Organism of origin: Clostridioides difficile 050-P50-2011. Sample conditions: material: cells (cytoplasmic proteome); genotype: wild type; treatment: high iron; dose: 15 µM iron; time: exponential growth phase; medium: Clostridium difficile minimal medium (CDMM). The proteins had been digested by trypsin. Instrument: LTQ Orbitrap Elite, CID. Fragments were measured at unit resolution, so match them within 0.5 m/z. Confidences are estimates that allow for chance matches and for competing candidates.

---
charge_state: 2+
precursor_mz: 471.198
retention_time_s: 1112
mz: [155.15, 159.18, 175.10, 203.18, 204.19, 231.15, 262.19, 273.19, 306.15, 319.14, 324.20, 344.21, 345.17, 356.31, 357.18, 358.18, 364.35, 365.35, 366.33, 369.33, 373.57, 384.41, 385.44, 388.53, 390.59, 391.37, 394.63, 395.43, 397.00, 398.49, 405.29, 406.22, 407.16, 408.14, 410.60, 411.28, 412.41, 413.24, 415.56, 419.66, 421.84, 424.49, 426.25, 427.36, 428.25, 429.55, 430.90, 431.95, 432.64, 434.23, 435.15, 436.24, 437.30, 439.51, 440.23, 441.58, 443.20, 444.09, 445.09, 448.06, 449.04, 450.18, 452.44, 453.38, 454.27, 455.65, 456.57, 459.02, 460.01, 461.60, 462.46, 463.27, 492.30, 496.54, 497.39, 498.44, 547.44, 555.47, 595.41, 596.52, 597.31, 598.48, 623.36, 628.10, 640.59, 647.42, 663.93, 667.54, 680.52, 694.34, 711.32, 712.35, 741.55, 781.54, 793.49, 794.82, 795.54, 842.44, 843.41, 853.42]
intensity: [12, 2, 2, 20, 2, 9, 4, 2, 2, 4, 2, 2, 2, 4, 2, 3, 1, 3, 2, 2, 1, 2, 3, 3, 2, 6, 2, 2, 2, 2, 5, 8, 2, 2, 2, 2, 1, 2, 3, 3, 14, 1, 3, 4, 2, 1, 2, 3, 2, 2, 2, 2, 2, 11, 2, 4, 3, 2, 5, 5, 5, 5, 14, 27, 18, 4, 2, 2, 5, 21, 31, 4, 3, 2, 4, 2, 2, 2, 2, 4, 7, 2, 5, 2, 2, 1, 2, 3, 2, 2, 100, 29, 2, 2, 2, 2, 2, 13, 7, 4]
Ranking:
  VMNM(ox)MGDK (probable, 90%)
  VMNMM(ox)GDK (outside chance, 10%)
The peaks do not settle the modification site.
Modified residues: oxidation on M4
Formula: C36H64N10O13S3
Bond coverage: 6 of 7
Precursor neutral mass: 940.381 Da
What each peak is, assuming the first: a2 203.18; b2 231.15; y2 262.19; y3 319.14; b3 345.17; y7(2+) 421.84; y4 450.18; precursor-18(2+) 462.46; b4 492.30; y5 597.31; y5 iso1 598.48; b5 623.36; y6 711.32; y6 iso1 712.35; y7 842.44; y7 iso1 843.41